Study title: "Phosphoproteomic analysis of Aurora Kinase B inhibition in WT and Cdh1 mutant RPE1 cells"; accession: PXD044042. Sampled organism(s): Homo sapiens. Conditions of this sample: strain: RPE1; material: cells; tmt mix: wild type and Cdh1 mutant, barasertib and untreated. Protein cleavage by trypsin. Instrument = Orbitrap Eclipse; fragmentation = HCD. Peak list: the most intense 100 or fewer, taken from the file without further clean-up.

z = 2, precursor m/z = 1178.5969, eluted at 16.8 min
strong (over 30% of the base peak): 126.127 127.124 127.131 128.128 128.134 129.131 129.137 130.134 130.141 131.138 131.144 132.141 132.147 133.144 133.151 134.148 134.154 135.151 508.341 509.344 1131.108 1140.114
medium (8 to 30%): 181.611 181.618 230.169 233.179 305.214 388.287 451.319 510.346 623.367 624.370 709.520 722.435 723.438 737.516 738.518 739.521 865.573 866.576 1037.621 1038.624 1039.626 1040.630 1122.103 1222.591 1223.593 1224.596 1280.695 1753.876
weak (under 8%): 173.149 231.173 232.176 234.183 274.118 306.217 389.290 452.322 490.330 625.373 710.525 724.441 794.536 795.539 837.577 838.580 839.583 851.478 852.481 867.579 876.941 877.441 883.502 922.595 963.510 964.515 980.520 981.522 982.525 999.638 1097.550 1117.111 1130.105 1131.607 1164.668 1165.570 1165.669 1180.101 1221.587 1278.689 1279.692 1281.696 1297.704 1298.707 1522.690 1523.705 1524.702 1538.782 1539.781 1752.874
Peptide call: (tmtpro)-K(tmtpro)GAGDGS(ph)DEEVDGK(tmtpro)
Probability correct: 99%
Modifications: a TMTpro tag on the N-terminus, a TMTpro tag on K1, phosphorylation on S7 and a TMTpro tag on K14
Elemental formula: C77[13C]21H162N19[15N]6O38P
Error: +0.7 ppm
Explained intensity: 78%
Bond coverage: 11 of 13
Measured neutral mass: 2355.179 Da
Order not fixed by the main ion series: G6-D8
Fragment annotation: 126.127 reporter, 127.124 reporter, 127.131 reporter, 128.128 reporter, 128.134 reporter, 129.131 reporter, 129.137 reporter, 130.134 reporter, 130.141 reporter, 131.138 reporter, 131.144 reporter, 132.141 reporter, 132.147 reporter, 133.144 reporter, 133.151 reporter, 134.148 reporter, 134.154 reporter, 135.151 reporter, 305.214 cleaved tag, 306.217 cleaved tag isotope, 451.319 y1, 452.322 y1 isotope, 490.330 y2-H2O, 508.341 y2, 509.344 y2 isotope, 510.346 y2 2nd isotope, 623.367 y3, 624.370 y3 isotope, 625.373 y3 2nd isotope, 709.520 a1, 710.525 a1 isotope, 722.435 y4, 723.438 y4 isotope, 724.441 y4 2nd isotope, 737.516 b1, 738.518 b1 isotope, 739.521 b1 2nd isotope, 794.536 b2, 837.577 a3, 838.580 a3 isotope, 839.583 a3 2nd isotope, 851.478 y5, 865.573 b3, 866.576 b3 isotope, 867.579 b3 2nd isotope, 922.595 b4, 980.520 y6, 1037.621 b5, 1221.587 y9-H3PO4, 1278.689 b8-H3PO4